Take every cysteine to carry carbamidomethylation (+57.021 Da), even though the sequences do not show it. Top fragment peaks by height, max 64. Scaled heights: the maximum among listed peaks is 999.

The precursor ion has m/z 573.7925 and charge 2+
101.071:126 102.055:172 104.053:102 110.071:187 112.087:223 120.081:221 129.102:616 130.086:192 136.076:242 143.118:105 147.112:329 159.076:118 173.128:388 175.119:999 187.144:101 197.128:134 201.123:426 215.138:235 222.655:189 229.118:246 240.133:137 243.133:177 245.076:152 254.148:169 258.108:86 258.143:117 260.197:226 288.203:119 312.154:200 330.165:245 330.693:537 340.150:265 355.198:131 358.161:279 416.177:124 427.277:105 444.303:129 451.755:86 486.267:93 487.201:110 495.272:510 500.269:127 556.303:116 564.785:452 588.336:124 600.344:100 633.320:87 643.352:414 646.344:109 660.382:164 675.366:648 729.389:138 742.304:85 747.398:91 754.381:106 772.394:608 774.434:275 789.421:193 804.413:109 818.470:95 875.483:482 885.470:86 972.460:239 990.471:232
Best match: EVEESLERR (prob. 55%); or EVEESELRR (prob. 30%); or something else (prob. 15%)
The peaks leave doubt about the order of one residue pair.
Peak identities, assuming the first: a1 at 102.055; imm R-NH3 at 112.087; y1 at 175.119; a2 at 201.123; b2 at 229.118; a3 at 330.165; y5++ at 330.693; b3-H2O at 340.150; b3 at 358.161; internal-SLER at 486.267; b4 at 487.201; y8-H2O++ at 500.269; precursor-H2O++ at 564.785; y5-NH3 at 643.352; y5 at 660.382; y6-NH3 at 772.394; y6 at 789.421; b8 at 972.460

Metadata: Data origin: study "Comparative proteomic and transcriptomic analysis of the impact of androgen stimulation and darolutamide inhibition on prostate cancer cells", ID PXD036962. Sample: Homo sapiens. Experimental condition: strain: VCaP; material: prostate cancer cell line. The digest was prepared with trypsin. The instrument was Q Exactive Plus, and the fragmentation method was HCD.